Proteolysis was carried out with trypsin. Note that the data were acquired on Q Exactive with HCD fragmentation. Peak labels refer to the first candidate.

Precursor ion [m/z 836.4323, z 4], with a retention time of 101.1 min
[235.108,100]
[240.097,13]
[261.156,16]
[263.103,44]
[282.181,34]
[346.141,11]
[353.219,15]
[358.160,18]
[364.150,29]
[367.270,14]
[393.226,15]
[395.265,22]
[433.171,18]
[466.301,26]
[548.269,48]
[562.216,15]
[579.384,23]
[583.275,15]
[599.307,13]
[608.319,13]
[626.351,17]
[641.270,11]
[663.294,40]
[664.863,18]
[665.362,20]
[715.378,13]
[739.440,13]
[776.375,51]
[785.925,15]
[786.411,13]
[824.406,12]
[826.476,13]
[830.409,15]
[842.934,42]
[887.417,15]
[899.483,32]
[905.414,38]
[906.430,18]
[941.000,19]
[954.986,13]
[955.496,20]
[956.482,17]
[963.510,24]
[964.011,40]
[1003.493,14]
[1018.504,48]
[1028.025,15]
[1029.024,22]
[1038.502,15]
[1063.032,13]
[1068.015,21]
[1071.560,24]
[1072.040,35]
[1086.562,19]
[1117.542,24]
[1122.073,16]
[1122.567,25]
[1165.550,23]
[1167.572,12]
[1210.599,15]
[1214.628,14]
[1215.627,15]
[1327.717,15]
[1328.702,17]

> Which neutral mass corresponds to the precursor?
(m/z − 1.00728) × 4 = 3341.700 Da.

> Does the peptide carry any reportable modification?
Yes. Reportable: oxidation on M22.

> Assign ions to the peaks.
{"261.16": "y2", "548.27": "y5", "663.29": "y6", "776.38": "y7", "905.41": "y8", "1018.50": "y9", "1165.55": "y10", "583.28": "y10++", "1003.49": "y17++", "1068.02": "y18++", "1117.54": "y19++", "1210.60": "y21++", "282.18": "b3", "353.22": "b4", "466.30": "b5", "579.38": "b6", "887.42": "y8-H2O", "1214.63": "y11-CH4SO", "358.16": "internal-ELD", "395.27": "internal-PALI", "1215.63": "y11-CH4SO isotope"}

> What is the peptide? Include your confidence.
IAPALISSGISVVEQEKLDNLM[+15.9949]LELDGTENK
How sure: very likely

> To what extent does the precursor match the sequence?
The calculated m/z comes out at 836.4392, for an error of -8.2 ppm.

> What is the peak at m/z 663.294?
Peak at m/z 663.294, assigned y6: the last 6 residues (DGTENK), charge 1+.

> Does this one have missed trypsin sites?
Number missed: 1, directly after K17.